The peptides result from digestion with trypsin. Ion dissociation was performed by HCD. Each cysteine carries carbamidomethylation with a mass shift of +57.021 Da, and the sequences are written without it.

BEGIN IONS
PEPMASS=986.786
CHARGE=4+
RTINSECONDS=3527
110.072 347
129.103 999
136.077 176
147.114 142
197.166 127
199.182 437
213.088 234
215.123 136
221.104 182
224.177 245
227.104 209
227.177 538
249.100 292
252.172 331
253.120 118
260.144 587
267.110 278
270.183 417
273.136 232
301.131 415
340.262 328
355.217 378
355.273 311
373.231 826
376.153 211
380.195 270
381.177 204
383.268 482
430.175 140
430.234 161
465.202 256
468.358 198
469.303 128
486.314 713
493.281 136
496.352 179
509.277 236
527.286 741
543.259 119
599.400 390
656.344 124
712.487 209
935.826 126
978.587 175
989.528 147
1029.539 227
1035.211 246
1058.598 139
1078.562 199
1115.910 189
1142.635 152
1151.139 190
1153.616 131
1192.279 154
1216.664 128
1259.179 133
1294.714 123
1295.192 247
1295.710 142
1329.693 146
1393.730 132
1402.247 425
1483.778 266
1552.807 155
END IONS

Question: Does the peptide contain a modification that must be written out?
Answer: None.

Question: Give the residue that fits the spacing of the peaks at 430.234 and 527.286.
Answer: The gap comes to 97.052. The residue that fits is proline (P), residue mass 97.053.

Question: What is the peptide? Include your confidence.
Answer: MKLIILEHYSQASEWAAKYIRNRIIQFNPGPEK (99%)

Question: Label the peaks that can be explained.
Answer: 147.11 = y1, 430.23 = y4, 527.29 = y5, 1029.54 = y9, 1142.64 = y10, 1151.14 = y19^2, 1259.18 = y21^2, 1294.71 = y22^2, 1402.25 = y24^2, 1483.78 = y25^2, 989.53 = y25^3, 1035.21 = y26^3, 1115.91 = y28^3, 1153.62 = y29^3, 260.14 = b2, 373.23 = b3, 486.31 = b4, 599.40 = b5, 712.49 = b6, 978.59 = b8, 129.10 = y1-H2O, 509.28 = y5-H2O, 1393.73 = y24-NH3^2, 355.22 = b3-H2O, 199.18 = int LI-CO, 227.10 = int PE, 227.18 = int LI, 249.10 = int EH-H2O, 267.11 = int EH, 273.14 = int HY-CO, 301.13 = int HY, 340.26 = int LII, 355.27 = int KLI, 380.20 = int LEH, 381.18 = int PGPE, 430.18 = int EHY, 468.36 = int KLII, 469.30 = int IILE, 493.28 = int ILEH, 543.26 = int LEHY, 110.07 = Imm-H, 136.08 = Imm-Y

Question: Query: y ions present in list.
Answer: y1, y4, y5, y9, y10, y19, y21, y22, y24, y25, y26, y28 and y29.

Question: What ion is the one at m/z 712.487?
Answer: The peak at m/z 712.487 is the ion b6, which here means the first 6 residues (MKLIIL), charge 1+.

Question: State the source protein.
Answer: Glucosamine-6-phosphate deaminase 1 (GNPDA1, P46926), residues 1 to 33.

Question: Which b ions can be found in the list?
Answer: b2, b3, b4, b5, b6 and b8.